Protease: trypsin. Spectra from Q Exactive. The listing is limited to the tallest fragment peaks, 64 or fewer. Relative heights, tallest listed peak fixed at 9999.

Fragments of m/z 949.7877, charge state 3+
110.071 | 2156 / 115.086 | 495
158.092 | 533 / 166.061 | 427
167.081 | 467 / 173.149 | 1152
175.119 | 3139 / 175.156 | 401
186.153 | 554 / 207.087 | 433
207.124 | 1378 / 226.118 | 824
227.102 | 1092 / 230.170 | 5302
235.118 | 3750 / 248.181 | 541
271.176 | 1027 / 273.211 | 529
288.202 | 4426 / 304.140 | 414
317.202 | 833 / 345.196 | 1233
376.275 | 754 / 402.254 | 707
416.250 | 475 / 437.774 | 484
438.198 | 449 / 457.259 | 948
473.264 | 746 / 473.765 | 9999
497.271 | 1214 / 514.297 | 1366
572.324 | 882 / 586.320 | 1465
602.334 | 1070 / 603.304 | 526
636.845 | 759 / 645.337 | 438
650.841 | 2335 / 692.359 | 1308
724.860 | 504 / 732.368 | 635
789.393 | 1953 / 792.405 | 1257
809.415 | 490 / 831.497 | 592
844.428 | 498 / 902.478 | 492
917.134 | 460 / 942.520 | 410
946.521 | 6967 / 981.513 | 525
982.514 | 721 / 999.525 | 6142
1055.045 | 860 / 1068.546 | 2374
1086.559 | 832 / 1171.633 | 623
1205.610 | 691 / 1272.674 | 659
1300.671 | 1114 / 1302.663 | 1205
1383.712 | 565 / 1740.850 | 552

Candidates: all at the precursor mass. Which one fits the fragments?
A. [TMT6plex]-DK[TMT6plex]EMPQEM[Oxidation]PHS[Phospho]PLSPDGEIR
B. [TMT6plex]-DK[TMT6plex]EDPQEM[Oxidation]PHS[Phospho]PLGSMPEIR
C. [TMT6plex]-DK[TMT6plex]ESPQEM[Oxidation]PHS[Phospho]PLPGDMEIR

B ([TMT6plex]-DK[TMT6plex]EDPQEM[Oxidation]PHS[Phospho]PLGSMPEIR). Totals of matched b and y ions: 6 for A, 17 for B and 8 for C.

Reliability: 99%
Identified fragments:
mz,ion
473.765,b4^2
946.521,b4
999.525,y9
230.170,whole tag
288.202,y2
235.118,int PH
175.119,y1
1068.546,y10-H3PO4
650.841,b7^2
110.071,imm(H)
789.393,y7
586.320,b6^2
207.124,int PH-CO
514.297,y4
345.196,b1
497.271,y4-NH3
1302.663,y12-H3PO4
1300.671,b7
227.102,int PE
602.334,int K[TMT6plex]ED
271.176,y2-NH3
317.202,a1
226.118,int PQ
1205.610,y11-H3PO4
1272.674,a7
732.368,y6
1171.633,b6
831.497,b3
1383.712,b8-CH4SO
158.092,y1-NH3
603.304,y11-H3PO4^2
981.513,y9-H2O
902.478,y8
416.250,b3^2
917.134,prec-H3PO4^3
645.337,y5